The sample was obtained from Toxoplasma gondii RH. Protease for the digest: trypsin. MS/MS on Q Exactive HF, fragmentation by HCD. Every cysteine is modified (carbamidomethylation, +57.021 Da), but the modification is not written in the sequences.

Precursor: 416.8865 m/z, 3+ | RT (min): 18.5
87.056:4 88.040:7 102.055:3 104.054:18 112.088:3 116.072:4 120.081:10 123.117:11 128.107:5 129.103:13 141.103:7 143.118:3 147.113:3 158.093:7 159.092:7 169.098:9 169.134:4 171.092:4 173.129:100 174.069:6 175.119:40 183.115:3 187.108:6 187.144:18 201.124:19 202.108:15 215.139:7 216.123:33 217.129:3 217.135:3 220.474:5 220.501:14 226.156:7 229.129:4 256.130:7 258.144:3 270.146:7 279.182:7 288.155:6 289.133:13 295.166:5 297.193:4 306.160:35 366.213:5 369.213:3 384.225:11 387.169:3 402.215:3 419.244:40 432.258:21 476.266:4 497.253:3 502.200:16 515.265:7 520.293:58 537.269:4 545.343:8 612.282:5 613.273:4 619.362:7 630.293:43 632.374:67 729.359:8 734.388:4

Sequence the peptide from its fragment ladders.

Precursor neutral mass is 1247.638 Da (m/z 416.8865, charge state 3+).

In the y series, reading runs from the C-terminus and begins at water plus a proton (19.018):
y1 175.119: +156.101 = R
y2 306.160: +131.041 = M
y3 419.244: +113.084 = L/I
y4 520.293: +101.049 = T
y5 619.362: +99.069 = V
y6 734.388: +115.026 = D
From the final y ion to the full peptide (MH+): 514.26 = residues not identified by this step

b series, read from the N-terminus, starting from a proton (1.007):
b2 226.156: +225.149 = a gap, perhaps K + P
b3 297.193: +71.037 = A
b4 384.225: +87.032 = S
b5 515.265: +131.040 = M
b6 630.293: +115.028 = D
b7 729.359: +99.066 = V

Reading, N- to C-terminus: <225.149>ASMDVTLMR (unresolved stretches are given as masses). Each L may be isoleucine.

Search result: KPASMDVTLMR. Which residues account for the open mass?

225.149 Da is KP, whose residues add up to 225.148.
Whole peptide: calculated 1247.637 Da, measured 1247.638.

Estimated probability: 99%
Fragment annotation: 173.129: VT-28 internal; 520.293: y4; 630.293: b6; 175.119: y1; 419.244: y3; 306.160: y2; 201.124: VT internal; 187.144: TL-28 internal; 104.054: imm(M); 502.200: PASMD internal; 289.133: y2-17; 384.225: b4; 169.098: PA internal; 729.359: b7; 226.156: b2; 515.265: b5; 158.093: y1-17; 88.040: imm(D); 215.139: TL internal; 619.362: y5; 141.103: PA-28 internal; 256.130: PAS internal; 279.182: b3-18; 612.282: b6-18; 366.213: b4-18; 297.193: b3; 734.388: y6; 402.215: y3-17; 387.169: PASM internal; 112.088: imm(R-17); 497.253: b5-18; 183.115: VT-18 internal